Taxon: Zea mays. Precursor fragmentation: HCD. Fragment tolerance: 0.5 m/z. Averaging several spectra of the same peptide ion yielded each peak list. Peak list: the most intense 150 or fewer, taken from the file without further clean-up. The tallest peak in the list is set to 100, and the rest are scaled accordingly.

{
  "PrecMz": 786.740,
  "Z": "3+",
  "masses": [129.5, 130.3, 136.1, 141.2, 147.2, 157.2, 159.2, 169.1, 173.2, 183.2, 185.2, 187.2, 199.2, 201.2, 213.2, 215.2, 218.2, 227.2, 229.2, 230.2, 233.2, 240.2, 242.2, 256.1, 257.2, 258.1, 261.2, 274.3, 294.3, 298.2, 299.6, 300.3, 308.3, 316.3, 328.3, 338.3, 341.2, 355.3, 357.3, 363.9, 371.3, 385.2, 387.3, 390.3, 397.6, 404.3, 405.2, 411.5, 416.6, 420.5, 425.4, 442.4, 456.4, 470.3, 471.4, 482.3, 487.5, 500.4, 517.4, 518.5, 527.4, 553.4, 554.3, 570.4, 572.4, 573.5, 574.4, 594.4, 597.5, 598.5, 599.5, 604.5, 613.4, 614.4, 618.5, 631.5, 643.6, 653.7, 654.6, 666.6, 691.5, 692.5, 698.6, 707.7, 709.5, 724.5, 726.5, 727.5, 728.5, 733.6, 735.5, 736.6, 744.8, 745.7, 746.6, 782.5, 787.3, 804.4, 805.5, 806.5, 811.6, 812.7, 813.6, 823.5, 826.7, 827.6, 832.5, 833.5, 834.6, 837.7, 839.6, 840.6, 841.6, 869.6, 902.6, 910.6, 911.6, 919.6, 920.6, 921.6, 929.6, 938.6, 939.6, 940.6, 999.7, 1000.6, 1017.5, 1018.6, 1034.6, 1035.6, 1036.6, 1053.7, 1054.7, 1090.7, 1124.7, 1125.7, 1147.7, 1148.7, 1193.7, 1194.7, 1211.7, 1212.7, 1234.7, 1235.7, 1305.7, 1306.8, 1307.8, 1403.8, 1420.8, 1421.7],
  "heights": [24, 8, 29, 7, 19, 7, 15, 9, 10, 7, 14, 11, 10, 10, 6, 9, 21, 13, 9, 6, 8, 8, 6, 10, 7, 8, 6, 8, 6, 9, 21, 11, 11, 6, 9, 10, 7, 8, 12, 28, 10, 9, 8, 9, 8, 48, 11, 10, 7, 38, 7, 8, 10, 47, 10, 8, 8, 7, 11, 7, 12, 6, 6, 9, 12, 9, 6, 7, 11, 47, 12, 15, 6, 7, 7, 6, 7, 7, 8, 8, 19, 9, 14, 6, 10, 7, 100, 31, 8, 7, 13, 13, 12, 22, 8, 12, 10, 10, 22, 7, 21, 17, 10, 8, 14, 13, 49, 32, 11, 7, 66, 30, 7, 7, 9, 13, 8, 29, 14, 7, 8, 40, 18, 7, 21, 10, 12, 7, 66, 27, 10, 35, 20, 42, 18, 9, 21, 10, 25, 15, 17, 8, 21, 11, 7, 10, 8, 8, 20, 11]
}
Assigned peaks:
147.2: y1 +K
218.2: y2 +A
404.3: y3 +W
517.4: y4 +I
604.5: y5 +S
691.5: y6 +S
805.5: y7 +N
919.6: y8 +N
1034.6: y9 +D
1147.7: y10 +L
1234.7: y11 +S
1305.7: y12 +A
1420.8: y13 +D
357.3: b3 +REA
598.5: b5 +LQ
726.5: b6 +Q
363.9: b6^2+
839.6: b7 +L
420.5: b7^2+
938.6: b8 +V
1053.7: b9 +D
527.4: b9^2+
1124.7: b10 +A
1211.7: b11 +S
201.2: y2-NH3
387.3: y3-NH3
500.4: y4-NH3
1017.5: y9-NH3
1403.8: y13-NH3
1193.7: b11-H2O
597.5: b11-H2O^2+
1306.8: b12-H2O
442.4: a4
570.4: a5
811.6: a7
910.6: a8
470.3: b4 or b8^2+
159.2: Imm-W
405.2: y3 isotope
599.5: b5 isotope
692.5: y6 isotope
727.5: b6 isotope
806.5: y7 isotope
840.6: b7 isotope
939.6: b8 isotope
1018.6: y9-NH3 isotope
1035.6: y9 isotope
1054.7: b9 isotope
1125.7: b10 isotope
1148.7: y10 isotope
1194.7: b11-H2O isotope
1212.7: b11 isotope
1235.7: y11 isotope
1307.8: b12-H2O isotope
1421.7: y13 isotope
Suggested sequence: REALQQLVDASLDNNSSIWAK
Probability correct: 0.99
Molecular formula: C101H164N30O35; Calculated mass: 2357.1975 Da